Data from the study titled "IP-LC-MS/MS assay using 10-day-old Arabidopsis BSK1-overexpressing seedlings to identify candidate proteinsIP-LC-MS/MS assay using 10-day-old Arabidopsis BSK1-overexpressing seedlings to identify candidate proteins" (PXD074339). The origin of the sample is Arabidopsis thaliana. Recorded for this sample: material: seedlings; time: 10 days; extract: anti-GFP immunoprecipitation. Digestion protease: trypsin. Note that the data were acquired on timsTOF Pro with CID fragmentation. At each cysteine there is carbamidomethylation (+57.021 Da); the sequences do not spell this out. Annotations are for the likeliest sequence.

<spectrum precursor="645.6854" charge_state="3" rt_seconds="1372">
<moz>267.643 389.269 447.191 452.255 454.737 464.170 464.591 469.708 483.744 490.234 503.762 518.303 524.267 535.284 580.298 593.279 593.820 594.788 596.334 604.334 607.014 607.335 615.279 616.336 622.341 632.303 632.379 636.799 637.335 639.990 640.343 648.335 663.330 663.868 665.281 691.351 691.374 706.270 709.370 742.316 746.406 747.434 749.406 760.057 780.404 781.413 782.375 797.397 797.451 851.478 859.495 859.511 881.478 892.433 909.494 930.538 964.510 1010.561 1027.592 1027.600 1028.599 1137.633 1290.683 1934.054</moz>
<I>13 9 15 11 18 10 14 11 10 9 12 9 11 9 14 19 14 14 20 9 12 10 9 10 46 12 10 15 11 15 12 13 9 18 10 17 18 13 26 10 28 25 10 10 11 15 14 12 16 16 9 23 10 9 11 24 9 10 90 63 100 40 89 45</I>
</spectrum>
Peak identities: y4 (518.303); y6 (746.406); y7 (859.495); y8 (930.538); y9 (1027.592); b6 (622.341); b7 (709.370); b8 (780.404); b9++ (454.737); y9-NH3 (1010.561); y10-H2O (1137.633); y17-H2O++ (909.494); b6-H2O (604.334); b7-H2O (691.351); y9 isotope (1028.599)
Call: VHNASLSAQPALVENEKK (confidence 90%)
Modifications: none
Elemental formula: C83H139N25O28
Calculated mass: 1934.0221 Da
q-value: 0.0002